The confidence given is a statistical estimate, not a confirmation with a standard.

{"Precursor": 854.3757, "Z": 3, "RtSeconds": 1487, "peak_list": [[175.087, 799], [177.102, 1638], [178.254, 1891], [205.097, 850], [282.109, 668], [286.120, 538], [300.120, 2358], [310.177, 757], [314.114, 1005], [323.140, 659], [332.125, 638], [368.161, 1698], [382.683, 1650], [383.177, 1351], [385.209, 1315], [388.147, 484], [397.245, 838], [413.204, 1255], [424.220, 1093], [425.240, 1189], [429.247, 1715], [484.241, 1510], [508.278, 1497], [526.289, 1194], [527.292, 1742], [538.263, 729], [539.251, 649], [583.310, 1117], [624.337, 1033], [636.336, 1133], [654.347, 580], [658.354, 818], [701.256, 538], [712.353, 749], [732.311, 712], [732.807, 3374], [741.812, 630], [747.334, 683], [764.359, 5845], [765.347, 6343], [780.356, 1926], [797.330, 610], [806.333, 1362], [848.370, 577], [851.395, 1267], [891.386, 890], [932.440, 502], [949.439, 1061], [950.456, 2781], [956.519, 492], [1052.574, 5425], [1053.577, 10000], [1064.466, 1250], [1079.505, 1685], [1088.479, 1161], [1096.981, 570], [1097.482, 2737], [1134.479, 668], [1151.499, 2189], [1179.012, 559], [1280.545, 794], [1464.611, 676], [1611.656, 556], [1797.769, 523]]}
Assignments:
177.102 → a2
205.097 → b2
282.109 → internal PSD-H2O
300.120 → internal PSD
310.177 → y2
368.161 → b3
382.683 → y6^2+
388.147 → internal SN[Deamidated]GQ
413.204 → internal PSDI
424.220 → y3
538.263 → y4
747.334 → y6-NH3
764.359 → y6
780.356 → b7
848.370 → p-H2O^3+
891.386 → y15^2+
949.439 → y8
1064.466 → y9
1088.479 → y19-H2O^2+
1097.482 → y19^2+
1134.479 → y10-NH3
1151.499 → y10
1179.012 → y20^2+
1280.545 → y11
1797.769 → b16
Sequences that fit:
#1 GFYPSDISVEWESN[Deamidated]GQPENNYK | fair, 65%
#2 GFYPSDISVEWESNGQPEN[Deamidated]NYK | speculative, 15%
#3 GFYPSDISVEWESNGQ[Deamidated]PENNYK | speculative, 15%
Protein's organism: Homo sapiens
Measured neutral mass: 2560.105 Da

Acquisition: Species of origin: Homo sapiens. Protease used: trypsin. Recorded with HCD fragmentation (instrument: Orbitrap Fusion Lumos).